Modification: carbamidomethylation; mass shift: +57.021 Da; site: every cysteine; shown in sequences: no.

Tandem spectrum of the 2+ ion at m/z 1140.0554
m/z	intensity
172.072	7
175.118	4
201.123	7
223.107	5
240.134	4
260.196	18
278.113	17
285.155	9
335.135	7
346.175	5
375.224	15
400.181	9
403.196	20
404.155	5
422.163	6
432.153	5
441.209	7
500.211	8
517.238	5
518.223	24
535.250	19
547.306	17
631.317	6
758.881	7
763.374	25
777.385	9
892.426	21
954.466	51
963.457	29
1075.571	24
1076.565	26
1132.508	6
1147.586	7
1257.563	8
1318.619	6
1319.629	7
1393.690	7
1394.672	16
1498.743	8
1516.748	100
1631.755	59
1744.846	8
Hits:
- LSYNGIDPTGNALAESETADLK (prob. 99%)
Molecular formula: C97H155N25O38
Theoretical neutral mass: 2278.0965 Da
Precursor error: -0.1 ppm
Cleavages seen: 13 of 21
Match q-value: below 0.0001
Species: Phaeocystis antarctica
Neutral mass: 2278.096 Da
Residues whose order the peaks leave open: L1-S2, Y3-G5, P8-G10, S16-E17, T18-A19, L21-K22
Peak assignments: 260.196 = y2, 375.224 = y3, 547.306 = y5, 892.426 = y8, 963.457 = y9, 1076.565 = y10, 1147.586 = y11, 631.317 = y12(2+), 758.881 = y15(2+), 1631.755 = y16, 1744.846 = y17, 201.123 = b2, 535.250 = b5, 763.374 = b7, 1132.508 = b11, 1516.748 = b15, 346.175 = b3-H2O, 517.238 = b5-H2O, 518.223 = b5-NH3, 1498.743 = b15-H2O, 172.072 = int NG, 278.113 = int YN, 285.155 = int NGI, 335.135 = int YNG, 400.181 = int NGID, 441.209 = int PTGNA

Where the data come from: The sample material stems from Phaeocystis antarctica. Peptides were generated by digestion with trypsin. Instrument used: Q Exactive.